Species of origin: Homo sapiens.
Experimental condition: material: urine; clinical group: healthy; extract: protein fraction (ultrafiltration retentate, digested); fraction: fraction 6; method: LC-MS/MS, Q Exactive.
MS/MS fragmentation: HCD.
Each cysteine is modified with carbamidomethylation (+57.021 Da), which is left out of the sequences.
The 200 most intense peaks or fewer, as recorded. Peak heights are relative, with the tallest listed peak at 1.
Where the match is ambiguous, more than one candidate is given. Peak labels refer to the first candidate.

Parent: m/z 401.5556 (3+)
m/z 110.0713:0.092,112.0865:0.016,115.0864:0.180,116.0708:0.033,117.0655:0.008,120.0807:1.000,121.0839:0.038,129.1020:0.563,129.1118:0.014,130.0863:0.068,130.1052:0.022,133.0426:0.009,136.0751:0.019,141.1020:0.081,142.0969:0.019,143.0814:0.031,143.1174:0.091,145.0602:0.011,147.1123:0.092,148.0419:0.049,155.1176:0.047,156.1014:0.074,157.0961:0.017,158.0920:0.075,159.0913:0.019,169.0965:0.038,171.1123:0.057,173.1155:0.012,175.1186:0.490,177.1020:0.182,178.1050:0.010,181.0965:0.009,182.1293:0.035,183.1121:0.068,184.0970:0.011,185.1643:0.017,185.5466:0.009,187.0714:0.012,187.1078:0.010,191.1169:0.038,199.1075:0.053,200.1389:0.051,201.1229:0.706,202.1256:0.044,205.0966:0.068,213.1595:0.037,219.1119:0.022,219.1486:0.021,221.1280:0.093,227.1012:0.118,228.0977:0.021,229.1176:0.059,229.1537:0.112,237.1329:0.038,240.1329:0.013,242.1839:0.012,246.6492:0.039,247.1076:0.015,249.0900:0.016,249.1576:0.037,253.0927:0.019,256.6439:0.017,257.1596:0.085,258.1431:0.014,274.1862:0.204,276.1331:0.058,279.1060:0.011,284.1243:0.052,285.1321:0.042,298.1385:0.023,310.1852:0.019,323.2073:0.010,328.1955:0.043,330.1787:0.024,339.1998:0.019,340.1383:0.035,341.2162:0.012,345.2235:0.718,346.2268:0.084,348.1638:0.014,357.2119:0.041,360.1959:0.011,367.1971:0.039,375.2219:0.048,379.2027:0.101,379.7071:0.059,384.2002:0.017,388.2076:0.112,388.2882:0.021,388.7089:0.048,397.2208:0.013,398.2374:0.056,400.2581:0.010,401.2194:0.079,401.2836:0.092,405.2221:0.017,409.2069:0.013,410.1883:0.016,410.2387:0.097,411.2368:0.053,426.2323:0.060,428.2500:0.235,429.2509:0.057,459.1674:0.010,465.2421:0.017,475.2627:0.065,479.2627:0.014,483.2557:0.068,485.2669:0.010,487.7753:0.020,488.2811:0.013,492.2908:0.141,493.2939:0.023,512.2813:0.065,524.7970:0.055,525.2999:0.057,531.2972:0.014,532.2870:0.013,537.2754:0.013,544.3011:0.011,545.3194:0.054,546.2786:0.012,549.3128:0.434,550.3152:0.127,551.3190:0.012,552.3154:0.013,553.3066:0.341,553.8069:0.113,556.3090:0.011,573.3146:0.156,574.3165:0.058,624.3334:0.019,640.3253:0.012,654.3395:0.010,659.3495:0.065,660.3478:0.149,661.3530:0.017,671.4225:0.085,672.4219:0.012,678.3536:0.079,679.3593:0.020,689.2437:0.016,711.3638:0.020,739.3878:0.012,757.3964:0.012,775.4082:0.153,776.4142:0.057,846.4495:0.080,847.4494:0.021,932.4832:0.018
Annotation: 175.1186 = y1+ +R, 274.1862 = y2+ +V, 345.2235 = y3+ +A, 173.1155 = y3++, 492.2908 = y4+ +F, 246.6492 = y4++, 549.3128 = y5+ +G, 678.3536 = y6+ +E, 775.4082 = y7+ +P, 388.2076 = y7++, 846.4495 = y8+ +A, 487.7753 = y9++ +K, 229.1176 = b2+ +DI, 357.2119 = b3+ +K, 428.2500 = b4+ +A, 525.2999 = b5+ +P, 654.3395 = b6+ +E, 711.3638 = b7+ +G, 465.2421 = b9++ +FA, 158.0920 = y1-NH3+, 257.1596 = y2-NH3+, 328.1955 = y3-NH3+, 475.2627 = y4-NH3+, 532.2870 = y5-NH3+, 660.3478 = y6-H2O+, 757.3964 = y7-H2O+, 379.2027 = y7-H2O++, 479.2627 = y9-NH3++, 339.1998 = b3-H2O+, 410.2387 = b4-H2O+, 201.1229 = a2+, 141.1020 = internal AP-CO, 143.1174 = internal AV-CO, 169.0965 = internal AP, 171.1123 = internal AV, 177.1020 = internal GF-CO, 187.0714 = internal EG, 191.1169 = internal FA-CO, 199.1075 = internal PE-CO, 200.1389 = internal KA, 205.0966 = internal GF, 219.1119 = internal FA, 227.1012 = internal PE, 242.1839 = internal IK, 276.1331 = internal GFA, 284.1243 = internal PEG, 298.1385 = internal APE, 426.2323 = internal KAPE, 112.0865 = R-NH3 immonium, 120.0807 = F immonium, 129.1118 = R immonium, 121.0839 = F immonium isotope, 178.1050 = internal GF-CO isotope, 202.1256 = a2+ isotope, 346.2268 = y3+ isotope, 379.7071 = y7-H2O++ isotope, 388.7089 = y7++ isotope, 429.2509 = b4+ isotope, 488.2811 = y9++ isotope, 493.2939 = y4+ isotope, 550.3152 = y5+ isotope, 551.3190 = y5+ 2nd isotope, 661.3530 = y6-H2O+ isotope, 679.3593 = y6+ isotope, 776.4142 = y7+ isotope, 847.4494 = y8+ isotope
Suggested sequence: DIKAPEGFAVR, confident
Mods: none
Theoretical neutral mass: 1201.6455 Da
Bonds covered: 9 of 10
Protein's organism: Homo sapiens
Order not fixed by the main ion series: D1-I2